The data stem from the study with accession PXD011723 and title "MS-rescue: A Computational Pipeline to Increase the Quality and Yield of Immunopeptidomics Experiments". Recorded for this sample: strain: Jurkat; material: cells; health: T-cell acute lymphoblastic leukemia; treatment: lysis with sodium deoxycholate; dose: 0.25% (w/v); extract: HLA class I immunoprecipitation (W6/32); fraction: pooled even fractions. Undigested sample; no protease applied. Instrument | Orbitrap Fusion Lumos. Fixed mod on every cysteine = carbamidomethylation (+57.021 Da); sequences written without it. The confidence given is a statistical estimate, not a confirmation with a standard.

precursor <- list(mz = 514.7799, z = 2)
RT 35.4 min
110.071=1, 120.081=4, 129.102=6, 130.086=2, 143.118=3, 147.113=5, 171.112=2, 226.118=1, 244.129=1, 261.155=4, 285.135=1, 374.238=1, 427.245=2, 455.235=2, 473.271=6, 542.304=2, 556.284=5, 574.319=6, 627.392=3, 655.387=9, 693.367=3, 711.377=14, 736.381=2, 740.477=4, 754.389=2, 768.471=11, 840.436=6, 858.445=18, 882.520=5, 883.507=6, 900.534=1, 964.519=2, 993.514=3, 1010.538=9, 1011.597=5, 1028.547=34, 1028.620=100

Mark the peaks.
y1 at 147.11, y4 at 473.27, y5 at 574.32, y6 at 711.38, y7 at 858.45, b2 at 171.11, b4 at 455.24, b5 at 556.28, b7 at 754.39, y1-18 at 129.10, y1-17 at 130.09, y6-18 at 693.37, y7-18 at 840.44, b7-18 at 736.38, a2 at 143.12, a4 at 427.25, p at 1028.55, H immonium at 110.07, F immonium at 120.08

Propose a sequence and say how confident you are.
GLFHTPTQK
Reliability: secure, 99%